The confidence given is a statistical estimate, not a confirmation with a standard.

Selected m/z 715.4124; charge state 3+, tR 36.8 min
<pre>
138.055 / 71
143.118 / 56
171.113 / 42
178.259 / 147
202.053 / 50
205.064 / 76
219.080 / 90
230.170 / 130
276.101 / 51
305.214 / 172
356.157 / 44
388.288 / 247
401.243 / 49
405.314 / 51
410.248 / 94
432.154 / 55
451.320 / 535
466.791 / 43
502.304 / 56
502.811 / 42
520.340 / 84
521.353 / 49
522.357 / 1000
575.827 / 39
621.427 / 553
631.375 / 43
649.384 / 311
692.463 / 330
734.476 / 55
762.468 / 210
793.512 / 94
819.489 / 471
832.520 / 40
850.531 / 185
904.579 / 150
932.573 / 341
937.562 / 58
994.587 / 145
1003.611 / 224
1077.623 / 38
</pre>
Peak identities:
ion	m/z
y1+ +K(tmtpro)	451.320
y2+ +A	522.357
y3+ +V	621.427
y4+ +A	692.463
y5+ +T	793.512
y6+ +G	850.531
y7+ +S	937.562
y8+ +G	994.587
b2+ +K(tmtpro)S	520.340
b3+ +E	649.384
b4+ +I	762.468
b5+ +G	819.489
b5++	410.248
b6+ +I	932.573
b6++	466.791
b7+ +A	1003.611
b7++	502.304
b8++ +M(ox)	575.827
y6-H2O+	832.520
y9-CH4SO+	1077.623
b3-H2O+	631.375
b5-H2O++	401.243
a1+	405.314
a4+	734.476
a6+	904.579
int. IG-CO	143.118
int. IG	171.113
int. M(ox)G	205.064
int. AM(ox)	219.080
int. AM(ox)G	276.101
cleaved tag	305.214
Top hit: K(tmtpro)SEIGIAM(ox)GSGTAVAK(tmtpro)
Reliability: 95%
Modifications: a TMTpro tag on K1, oxidation on M8 and a TMTpro tag on K16; Calculated monoisotopic mass: 2143.2168 Da; Precursor mass error: -0.7 ppm; Bond coverage: 14 of 15; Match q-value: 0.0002; Neutral mass: 2143.215 Da; Stretches of unproven order: K1-S2

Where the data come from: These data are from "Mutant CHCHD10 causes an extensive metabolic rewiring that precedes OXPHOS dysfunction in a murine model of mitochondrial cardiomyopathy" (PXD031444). The sample under study is from Mus musculus. The sample: material: heart. Enzyme used for proteolysis: trypsin. Instrument: Orbitrap Fusion Lumos (fragmentation by HCD).